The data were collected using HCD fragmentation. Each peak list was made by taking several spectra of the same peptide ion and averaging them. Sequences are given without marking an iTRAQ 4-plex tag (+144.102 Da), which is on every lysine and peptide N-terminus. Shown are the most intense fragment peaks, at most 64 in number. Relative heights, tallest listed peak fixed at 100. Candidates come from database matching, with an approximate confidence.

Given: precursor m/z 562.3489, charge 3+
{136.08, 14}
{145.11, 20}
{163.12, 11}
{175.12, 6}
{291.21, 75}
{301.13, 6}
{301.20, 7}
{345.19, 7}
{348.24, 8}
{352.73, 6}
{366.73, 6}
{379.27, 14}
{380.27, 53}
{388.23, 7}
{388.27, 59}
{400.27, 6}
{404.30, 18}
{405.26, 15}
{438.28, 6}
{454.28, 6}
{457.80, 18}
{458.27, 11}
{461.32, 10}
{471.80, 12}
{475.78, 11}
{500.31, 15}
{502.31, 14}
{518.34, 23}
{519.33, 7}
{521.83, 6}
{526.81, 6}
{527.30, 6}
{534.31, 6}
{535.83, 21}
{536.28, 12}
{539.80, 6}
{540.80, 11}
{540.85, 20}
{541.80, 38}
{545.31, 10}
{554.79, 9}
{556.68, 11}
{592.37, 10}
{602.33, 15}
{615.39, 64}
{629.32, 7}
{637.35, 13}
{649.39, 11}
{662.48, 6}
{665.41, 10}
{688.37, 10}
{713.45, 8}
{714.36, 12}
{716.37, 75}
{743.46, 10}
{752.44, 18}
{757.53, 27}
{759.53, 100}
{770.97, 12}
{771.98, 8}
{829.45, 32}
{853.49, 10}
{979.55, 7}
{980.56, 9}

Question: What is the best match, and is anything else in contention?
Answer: DLSKPIGALNPK
Assignment confidence: 99%

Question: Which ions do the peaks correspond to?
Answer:
  291.21 y1
  388.27 y2
  502.31 y3
  615.39 y4
  743.46 y6
  438.28 y10 3+
  713.45 y11 2+
  366.73 b4 2+
  471.80 b6 2+
  500.31 b7 2+
  535.83 b8 2+
  592.37 b9 2+
  649.39 b10 2+
  526.81 b8-H2O 2+
  556.68 parent-NH3 3+
  145.11 cleaved tag